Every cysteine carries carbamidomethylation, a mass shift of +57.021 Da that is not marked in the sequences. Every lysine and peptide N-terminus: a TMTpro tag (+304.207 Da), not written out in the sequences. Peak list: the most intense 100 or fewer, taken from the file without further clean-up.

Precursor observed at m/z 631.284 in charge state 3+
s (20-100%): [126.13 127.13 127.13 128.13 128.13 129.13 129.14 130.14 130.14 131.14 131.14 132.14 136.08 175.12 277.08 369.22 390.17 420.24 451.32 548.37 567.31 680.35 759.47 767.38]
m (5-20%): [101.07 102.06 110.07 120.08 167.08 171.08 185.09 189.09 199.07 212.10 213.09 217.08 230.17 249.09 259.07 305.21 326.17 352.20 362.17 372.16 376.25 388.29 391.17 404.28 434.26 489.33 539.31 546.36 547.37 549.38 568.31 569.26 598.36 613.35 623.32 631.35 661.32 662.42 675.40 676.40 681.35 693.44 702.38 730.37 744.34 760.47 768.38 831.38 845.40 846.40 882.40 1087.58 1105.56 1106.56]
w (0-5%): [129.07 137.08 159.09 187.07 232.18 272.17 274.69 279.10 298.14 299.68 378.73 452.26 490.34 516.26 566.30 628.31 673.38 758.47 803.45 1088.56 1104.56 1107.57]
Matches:
  DFYDTDSGGNM(ox)PPR 99%
Modifications: oxidation on M11; Share of listed intensity explained: 59%; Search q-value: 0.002; Observed mass: 1890.830 Da; Order not fixed by the main ion series: T5-D6, G8-N10
Fragment assignments: 120.08 is imm. F, 126.13 is reporter ion, 127.13 is reporter ion, 127.13 is reporter ion, 128.13 is reporter ion, 128.13 is reporter ion, 129.13 is reporter ion, 129.14 is reporter ion, 130.14 is reporter ion, 130.14 is reporter ion, 131.14 is reporter ion, 131.14 is reporter ion, 132.14 is reporter ion, 136.08 is imm. Y, 137.08 is imm. Y M+1, 175.12 is y1, 272.17 is y2, 305.21 is whole tag, 352.20 is y3-NH3, 369.22 is y3, 420.24 is b1, 452.26 is y4-CH4SO, 516.26 is y4, 539.31 is a2, 566.30 is y5-CH4SO, 567.31 is b2, 568.31 is b2 M+1, 623.32 is y6-CH4SO, 680.35 is y7-CH4SO, 681.35 is y7-CH4SO M+1, 702.38 is a3, 730.37 is b3, 744.34 is y7, 767.38 is y8-CH4SO, 768.38 is y8-CH4SO M+1, 831.38 is y8, 845.40 is b4, 846.40 is b4 M+1, 882.40 is y9-CH4SO

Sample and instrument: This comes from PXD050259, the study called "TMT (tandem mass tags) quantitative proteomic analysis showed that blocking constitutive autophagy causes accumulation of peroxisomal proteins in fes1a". Origin (species): Arabidopsis thaliana. Conditions of this sample: material: seedlings; medium: MS solid medium. enzyme=trypsin. Recorded with HCD fragmentation (instrument: Q Exactive HF).